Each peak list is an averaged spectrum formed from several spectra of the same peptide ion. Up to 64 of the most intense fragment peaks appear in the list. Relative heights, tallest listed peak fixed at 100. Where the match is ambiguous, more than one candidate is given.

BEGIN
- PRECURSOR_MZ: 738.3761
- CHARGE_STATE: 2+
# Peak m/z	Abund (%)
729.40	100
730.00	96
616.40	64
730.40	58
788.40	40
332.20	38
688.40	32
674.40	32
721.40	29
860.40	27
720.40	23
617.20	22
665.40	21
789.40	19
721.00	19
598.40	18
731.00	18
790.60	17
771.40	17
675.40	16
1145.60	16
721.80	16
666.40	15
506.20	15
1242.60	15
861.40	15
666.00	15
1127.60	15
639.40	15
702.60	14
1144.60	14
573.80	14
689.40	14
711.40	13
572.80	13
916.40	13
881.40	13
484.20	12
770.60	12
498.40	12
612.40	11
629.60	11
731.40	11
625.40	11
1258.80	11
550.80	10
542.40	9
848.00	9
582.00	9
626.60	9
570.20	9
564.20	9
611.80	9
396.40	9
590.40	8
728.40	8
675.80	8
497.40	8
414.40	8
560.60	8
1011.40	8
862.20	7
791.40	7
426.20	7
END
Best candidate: RGSLSDGDKLDNAK
Confidence: 99%
Modified residues: none
Calculated monoisotopic mass: 1474.7376 Da
Stretches of unproven order: R1-L4, S5-D6, G7-D8, L10-D11, N12-K14
Identified fragments:
332.20: y3
688.40: y6
860.40: y8
414.40: b4
616.40: b6
788.40: b8
916.40: b9
1144.60: b11
484.20: b5-NH3
598.40: b6-H2O
771.40: b8-NH3
1011.40: b10-H2O
1127.60: b11-NH3
729.40: precursor-H2O^2+
689.40: y6 isotope
789.40: b8 isotope
861.40: y8 isotope

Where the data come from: The material is from Danio rerio. Precursors were fragmented using CID. Expect fragment mass errors of up to 0.5 m/z.